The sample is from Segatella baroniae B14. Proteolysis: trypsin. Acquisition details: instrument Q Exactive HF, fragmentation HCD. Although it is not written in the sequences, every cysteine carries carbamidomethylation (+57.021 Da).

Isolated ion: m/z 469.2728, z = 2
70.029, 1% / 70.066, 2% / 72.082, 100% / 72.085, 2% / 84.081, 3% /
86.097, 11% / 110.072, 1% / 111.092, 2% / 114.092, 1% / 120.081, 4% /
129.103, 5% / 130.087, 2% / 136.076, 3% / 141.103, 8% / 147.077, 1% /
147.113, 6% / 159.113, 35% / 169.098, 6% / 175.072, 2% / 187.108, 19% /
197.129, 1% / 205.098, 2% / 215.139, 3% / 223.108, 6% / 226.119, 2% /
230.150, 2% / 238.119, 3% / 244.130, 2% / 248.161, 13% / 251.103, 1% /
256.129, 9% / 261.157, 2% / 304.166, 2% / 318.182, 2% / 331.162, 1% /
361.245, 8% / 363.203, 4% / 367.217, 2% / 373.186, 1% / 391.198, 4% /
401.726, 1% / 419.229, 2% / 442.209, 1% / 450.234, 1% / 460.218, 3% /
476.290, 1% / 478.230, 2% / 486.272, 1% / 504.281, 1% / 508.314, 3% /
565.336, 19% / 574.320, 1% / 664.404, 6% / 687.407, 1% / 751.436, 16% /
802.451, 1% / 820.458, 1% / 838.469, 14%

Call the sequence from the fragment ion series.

Neutral mass 936.531 Da (precursor m/z 469.2728, 2+).

Beginning at water plus a proton (19.018), read the y ions from the C-terminus:
y1 147.113: +128.095 = K
y2 248.161: +101.048 = T
y3 361.245: +113.084 = L/I
y4 508.314: +147.069 = F
y5 565.336: +57.022 = G
y6 664.404: +99.068 = V
y7 751.436: +87.032 = S
y8 838.469: +87.033 = S
The gap from the last y ion to the whole peptide (MH+) is 99.07, which corresponds to V

Match: VSSVGFITK, calculated mass 936.528 Da. Caveat: nothing in these steps tells L from I.

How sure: 99%
Annotated peaks:
72.082 → imm V
84.081 → imm K-NH3
86.097 → imm L/I
120.081 → imm F
129.103 → y1-H2O
130.087 → y1-NH3
147.077 → int. SS-CO
147.113 → y1
159.113 → a2
169.098 → b2-H2O
175.072 → int. SS
187.108 → b2
197.129 → int. IT-H2O
205.098 → int. GF
215.139 → int. IT
226.119 → int. SVG-H2O
230.150 → y2-H2O
244.130 → int. SVG
248.161 → y2
256.129 → b3-H2O
304.166 → int. VGF
318.182 → int. GFI
331.162 → int. SSVG
361.245 → y3
367.217 → y7-H2O^2
391.198 → int. SVGF
419.229 → int. GFIT
508.314 → y4
565.336 → y5
664.404 → y6
751.436 → y7
820.458 → y8-H2O
838.469 → y8